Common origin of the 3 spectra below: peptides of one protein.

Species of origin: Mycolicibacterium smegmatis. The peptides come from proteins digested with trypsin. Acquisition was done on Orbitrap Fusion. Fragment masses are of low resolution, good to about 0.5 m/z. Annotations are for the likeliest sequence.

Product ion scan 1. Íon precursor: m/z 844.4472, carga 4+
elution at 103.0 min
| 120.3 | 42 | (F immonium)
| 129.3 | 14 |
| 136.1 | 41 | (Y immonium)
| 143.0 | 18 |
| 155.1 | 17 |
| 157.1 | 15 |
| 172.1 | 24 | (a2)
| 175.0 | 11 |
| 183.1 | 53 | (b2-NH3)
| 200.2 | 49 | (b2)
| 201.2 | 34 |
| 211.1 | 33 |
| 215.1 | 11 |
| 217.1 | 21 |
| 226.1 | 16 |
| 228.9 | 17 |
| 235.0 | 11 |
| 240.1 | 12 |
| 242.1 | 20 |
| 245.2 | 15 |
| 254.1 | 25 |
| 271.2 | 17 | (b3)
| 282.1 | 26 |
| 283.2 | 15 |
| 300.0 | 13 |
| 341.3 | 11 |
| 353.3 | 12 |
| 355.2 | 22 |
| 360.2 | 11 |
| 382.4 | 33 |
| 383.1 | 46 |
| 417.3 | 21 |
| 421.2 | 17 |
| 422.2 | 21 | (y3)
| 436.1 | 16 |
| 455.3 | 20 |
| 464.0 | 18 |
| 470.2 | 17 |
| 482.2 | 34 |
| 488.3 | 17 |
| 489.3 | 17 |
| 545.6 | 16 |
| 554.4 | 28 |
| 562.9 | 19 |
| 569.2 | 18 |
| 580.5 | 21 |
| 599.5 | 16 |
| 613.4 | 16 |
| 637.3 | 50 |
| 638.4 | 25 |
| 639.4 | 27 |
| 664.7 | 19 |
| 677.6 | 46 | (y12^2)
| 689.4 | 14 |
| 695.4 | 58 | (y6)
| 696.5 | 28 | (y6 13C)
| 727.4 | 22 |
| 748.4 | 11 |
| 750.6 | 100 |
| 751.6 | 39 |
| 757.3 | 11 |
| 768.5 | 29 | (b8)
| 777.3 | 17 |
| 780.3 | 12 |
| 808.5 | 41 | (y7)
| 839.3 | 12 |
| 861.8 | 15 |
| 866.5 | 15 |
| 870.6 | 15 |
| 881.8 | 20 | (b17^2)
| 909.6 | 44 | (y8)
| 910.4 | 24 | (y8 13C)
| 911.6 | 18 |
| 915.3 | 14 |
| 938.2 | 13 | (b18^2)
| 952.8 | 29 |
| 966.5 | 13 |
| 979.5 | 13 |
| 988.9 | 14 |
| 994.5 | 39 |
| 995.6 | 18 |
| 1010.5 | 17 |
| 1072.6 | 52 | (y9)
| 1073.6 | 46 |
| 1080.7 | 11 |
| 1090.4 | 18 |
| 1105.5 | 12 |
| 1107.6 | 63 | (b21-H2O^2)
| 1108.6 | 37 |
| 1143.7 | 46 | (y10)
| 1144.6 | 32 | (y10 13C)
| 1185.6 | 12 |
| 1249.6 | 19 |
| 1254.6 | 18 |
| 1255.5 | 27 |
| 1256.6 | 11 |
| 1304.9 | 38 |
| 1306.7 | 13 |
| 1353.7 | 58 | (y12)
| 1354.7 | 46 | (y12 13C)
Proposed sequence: QAAEVVGIPFDKYSQAGLFPIAYTIGTDFKK (prob. 99%)

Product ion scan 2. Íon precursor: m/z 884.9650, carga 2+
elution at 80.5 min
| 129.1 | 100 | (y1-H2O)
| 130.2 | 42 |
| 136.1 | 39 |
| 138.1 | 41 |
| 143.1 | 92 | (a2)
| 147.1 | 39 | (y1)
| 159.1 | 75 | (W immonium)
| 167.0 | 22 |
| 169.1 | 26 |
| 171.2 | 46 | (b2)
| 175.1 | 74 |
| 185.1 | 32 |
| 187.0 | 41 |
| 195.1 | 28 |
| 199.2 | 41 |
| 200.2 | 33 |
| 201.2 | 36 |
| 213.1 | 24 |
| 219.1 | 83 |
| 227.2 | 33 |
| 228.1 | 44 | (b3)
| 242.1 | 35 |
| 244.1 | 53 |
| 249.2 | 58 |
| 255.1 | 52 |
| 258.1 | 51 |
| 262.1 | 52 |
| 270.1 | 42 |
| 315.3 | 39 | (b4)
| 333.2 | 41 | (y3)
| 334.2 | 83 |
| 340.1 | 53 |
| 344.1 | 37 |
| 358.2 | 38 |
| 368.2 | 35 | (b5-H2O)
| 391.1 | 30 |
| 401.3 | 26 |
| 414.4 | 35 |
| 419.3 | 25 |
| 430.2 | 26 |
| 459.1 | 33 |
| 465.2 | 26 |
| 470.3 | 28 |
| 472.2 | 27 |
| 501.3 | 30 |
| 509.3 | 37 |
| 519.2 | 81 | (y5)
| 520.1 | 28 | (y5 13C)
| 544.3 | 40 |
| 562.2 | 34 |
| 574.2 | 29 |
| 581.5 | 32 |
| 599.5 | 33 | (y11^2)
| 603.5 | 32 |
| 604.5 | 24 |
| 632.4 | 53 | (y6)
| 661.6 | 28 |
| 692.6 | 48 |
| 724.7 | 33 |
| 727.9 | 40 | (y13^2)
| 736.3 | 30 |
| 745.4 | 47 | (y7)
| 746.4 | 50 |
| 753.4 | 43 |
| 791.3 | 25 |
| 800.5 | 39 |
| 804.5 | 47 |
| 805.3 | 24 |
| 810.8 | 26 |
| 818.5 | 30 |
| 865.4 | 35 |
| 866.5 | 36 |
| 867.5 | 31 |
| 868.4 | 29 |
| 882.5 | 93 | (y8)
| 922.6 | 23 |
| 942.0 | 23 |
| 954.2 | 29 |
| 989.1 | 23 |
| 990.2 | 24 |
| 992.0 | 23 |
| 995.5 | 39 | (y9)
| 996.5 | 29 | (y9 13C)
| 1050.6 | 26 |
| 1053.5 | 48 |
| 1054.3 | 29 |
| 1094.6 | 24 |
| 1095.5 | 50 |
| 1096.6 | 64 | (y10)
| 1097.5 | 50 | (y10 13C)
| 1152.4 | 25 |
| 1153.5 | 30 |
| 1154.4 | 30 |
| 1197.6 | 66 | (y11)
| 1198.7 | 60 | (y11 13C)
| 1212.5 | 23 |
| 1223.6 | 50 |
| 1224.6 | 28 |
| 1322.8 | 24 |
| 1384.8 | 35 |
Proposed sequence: GLGSAWTTLHLLGEGEK (prob. 99%)

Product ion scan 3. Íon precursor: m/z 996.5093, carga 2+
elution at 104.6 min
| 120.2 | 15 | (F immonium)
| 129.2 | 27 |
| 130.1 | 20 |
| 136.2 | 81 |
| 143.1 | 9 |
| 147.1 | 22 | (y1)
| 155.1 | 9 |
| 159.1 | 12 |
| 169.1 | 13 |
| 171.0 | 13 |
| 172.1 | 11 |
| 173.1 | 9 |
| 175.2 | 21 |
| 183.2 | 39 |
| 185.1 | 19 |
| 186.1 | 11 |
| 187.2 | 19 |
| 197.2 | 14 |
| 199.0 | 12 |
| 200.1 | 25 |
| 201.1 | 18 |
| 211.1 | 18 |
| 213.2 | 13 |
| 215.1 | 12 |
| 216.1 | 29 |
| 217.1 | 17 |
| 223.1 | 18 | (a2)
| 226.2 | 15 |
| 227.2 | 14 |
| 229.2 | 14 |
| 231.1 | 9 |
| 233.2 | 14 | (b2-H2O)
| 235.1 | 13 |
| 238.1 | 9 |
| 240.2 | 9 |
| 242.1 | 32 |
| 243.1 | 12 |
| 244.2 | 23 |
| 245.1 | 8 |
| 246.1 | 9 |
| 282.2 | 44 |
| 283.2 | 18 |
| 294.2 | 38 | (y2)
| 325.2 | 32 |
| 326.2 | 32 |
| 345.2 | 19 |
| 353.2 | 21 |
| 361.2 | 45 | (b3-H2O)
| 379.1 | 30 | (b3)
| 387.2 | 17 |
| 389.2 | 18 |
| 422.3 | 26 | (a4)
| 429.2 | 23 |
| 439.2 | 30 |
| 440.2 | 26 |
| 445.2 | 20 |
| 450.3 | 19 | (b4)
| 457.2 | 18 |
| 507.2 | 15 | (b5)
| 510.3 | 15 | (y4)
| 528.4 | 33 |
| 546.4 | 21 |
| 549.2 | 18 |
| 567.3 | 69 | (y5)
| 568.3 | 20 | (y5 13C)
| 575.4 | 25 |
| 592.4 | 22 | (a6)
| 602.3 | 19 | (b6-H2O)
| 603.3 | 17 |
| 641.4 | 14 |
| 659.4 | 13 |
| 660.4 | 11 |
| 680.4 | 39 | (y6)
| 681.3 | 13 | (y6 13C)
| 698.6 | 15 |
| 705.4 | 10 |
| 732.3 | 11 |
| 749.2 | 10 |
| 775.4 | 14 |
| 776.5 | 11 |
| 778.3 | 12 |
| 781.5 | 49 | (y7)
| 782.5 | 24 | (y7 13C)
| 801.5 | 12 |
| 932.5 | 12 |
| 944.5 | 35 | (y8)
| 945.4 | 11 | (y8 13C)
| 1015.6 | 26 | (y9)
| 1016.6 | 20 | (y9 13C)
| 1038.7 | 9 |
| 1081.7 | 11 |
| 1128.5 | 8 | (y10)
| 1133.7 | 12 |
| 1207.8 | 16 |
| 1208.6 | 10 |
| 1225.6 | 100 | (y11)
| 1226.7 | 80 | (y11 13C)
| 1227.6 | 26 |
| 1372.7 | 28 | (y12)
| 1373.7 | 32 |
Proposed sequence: YSQAGLFPIAYTIGTDFK (prob. 99%)

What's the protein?
Nitroreductase (MSMEI_1596, I7G631).

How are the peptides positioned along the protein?
GLGSAWTTLHLLGEGEK (151-167), QAAEVVGIPFDKYSQAGLFPIAYTIGTDFKK (168-198), YSQAGLFPIAYTIGTDFK (180-197).

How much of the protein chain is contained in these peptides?
Of the 213 residues in the protein, the peptides cover 48, or 23%.